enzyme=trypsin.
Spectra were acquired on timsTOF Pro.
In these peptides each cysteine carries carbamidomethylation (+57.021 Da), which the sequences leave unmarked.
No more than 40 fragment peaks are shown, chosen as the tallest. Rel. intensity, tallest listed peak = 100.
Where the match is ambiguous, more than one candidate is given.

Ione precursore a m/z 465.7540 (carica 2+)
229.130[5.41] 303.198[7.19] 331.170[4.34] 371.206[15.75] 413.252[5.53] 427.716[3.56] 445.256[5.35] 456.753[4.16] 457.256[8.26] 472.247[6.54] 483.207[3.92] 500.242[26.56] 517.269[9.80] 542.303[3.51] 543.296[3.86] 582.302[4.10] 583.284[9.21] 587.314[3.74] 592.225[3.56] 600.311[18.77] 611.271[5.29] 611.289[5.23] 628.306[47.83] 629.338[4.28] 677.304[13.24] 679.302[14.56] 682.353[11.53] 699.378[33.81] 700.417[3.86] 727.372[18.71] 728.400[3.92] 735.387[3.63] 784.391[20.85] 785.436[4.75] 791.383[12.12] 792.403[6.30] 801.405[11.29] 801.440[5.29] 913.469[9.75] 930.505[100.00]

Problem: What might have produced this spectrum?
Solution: RDVEQVGK
Confidence in the match: 0.95

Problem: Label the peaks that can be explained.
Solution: 628.306 is b_5; 699.378 is a_6; 500.242 is b_4; 784.391 is b_7; 600.311 is a_5; 727.372 is b_6; 371.206 is b_3; 303.198 is y_3; 472.247 is a_4; 413.252 is y_4-H2O; 611.271 is b_5-NH3; 456.753 is p-H2O++; 542.303 is y_5-H2O

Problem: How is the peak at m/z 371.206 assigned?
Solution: At m/z 371.206 the ion is b_3, which denotes the first 3 residues (RDV), charge 1+.

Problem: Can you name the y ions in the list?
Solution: y3.

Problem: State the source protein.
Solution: Large ribosomal subunit protein bL17 (rplQ, B8H4G0), residues 71 to 78.

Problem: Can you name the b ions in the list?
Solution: b3, b4, b5, b6 and b7.